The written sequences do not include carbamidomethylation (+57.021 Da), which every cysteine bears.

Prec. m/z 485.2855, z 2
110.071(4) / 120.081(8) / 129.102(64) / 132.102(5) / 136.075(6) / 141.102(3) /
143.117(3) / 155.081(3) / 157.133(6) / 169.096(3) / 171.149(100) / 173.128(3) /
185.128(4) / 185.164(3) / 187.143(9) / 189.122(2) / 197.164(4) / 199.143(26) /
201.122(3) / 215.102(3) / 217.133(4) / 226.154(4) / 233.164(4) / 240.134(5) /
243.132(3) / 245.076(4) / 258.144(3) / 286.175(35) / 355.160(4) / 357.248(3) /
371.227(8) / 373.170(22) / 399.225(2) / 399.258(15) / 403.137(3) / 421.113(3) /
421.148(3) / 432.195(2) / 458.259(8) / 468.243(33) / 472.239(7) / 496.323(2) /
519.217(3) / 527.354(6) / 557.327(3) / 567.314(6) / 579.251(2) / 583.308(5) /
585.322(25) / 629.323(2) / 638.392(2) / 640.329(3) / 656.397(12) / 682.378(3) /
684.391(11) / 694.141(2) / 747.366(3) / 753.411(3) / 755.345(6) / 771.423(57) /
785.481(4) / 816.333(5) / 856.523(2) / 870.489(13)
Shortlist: {"VVDEKLPGL": 0.99}
PTMs: none
Molecular formula: C44H76N10O14
Share of listed intensity explained: 56%
Protein match: Acid ceramidase (ASAH1, Q13510)
Location: 96-104
Interpreted peaks: 132.10 -> y1 | 189.12 -> y2 | 286.18 -> y3 | 399.26 -> y4 | 527.35 -> y5 | 656.40 -> y6 | 771.42 -> y7 | 870.49 -> y8 | 199.14 -> b2 | 684.39 -> b6 | 638.39 -> y6-H2O | 753.41 -> y7-H2O | 171.15 -> a2 | 155.08 -> internal PG | 215.10 -> internal VD | 240.13 -> internal EK-H2O | 245.08 -> internal DE | 258.14 -> internal EK | 355.16 -> internal DEK-H2O | 371.23 -> internal EKL | 373.17 -> internal DEK | 472.24 -> internal VDEK

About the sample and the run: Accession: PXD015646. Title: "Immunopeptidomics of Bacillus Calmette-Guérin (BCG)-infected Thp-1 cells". Experimental condition: organism: Homo sapiens infected with Mycobacterium bovis BCG; strain: THP-1; material: macrophage-like cells (PMA-differentiated); treatment: infection with BCG-GFP; extract: HLA class I-bound peptides (W6/32 immunoprecipitation); fraction: pooled odd HPLC fractions. Proteolytic digestion was not part of the sample preparation. The peptides were measured on Orbitrap Fusion Lumos.